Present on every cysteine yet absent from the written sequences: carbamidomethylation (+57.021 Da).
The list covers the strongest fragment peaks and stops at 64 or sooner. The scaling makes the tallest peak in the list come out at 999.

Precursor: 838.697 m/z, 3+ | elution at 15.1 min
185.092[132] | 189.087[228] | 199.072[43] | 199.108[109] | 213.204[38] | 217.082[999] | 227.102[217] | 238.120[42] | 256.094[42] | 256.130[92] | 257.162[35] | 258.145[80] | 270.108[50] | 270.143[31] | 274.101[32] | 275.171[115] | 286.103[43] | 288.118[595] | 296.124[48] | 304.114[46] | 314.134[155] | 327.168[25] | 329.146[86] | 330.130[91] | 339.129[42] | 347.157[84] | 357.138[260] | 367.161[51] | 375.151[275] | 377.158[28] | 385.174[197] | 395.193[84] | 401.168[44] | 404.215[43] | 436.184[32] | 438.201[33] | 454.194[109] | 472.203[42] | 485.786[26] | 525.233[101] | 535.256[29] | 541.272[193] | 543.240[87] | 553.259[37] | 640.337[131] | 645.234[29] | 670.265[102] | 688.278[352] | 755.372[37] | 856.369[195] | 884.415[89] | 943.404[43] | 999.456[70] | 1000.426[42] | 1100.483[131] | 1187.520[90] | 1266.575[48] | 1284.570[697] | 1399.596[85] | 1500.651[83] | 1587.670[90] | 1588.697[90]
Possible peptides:
#1 TDASPAPESASTDPSTDEDVHEQK, probability 99%
Mods: none | Cleavages seen: 18 of 23 | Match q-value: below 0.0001 | Neutral mass: 2513.069 Da | Order not shown by the fragments: T1-D2, P7-S9, T16-D17, Q23-K24
Fragment ions: 185.092 is internal SP, 189.087 is a2, 199.072 is b2-H2O, 199.108 is internal PE-CO, 217.082 is b2, 227.102 is internal PE, 238.120 is internal ASP-H2O, 256.094 is internal DAS-H2O, 256.130 is internal ASP, 257.162 is y2-H2O, 258.145 is y2-NH3, 270.108 is b3-H2O, 274.101 is internal DAS, 275.171 is y2, 286.103 is internal STD-H2O, 288.118 is b3, 296.124 is internal PES-H2O, 304.114 is internal STD, 314.134 is internal PES, 327.168 is internal ASPA, 347.157 is a4, 357.138 is b4-H2O, 375.151 is b4, 385.174 is internal APES, 395.193 is internal PAPE, 401.168 is internal STDP, 404.215 is y3, 454.194 is b5-H2O, 472.203 is b5, 525.233 is b6-H2O, 541.272 is y4, 543.240 is b6, 553.259 is internal PAPESA, 640.337 is y5, 645.234 is internal PSTDED, 755.372 is y6, 856.369 is b9, 884.415 is y7, 1100.483 is y9, 1187.520 is y10, 1266.575 is y11-H2O, 1284.570 is y11, 1399.596 is y12, 1500.651 is y13, 1587.670 is y14

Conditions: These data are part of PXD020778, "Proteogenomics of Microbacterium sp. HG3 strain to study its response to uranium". The analysed material came from Microbacterium sp. Experimental condition: strain: HG3. Digestion was done with trypsin. Mass spectrometer: Q Exactive HF.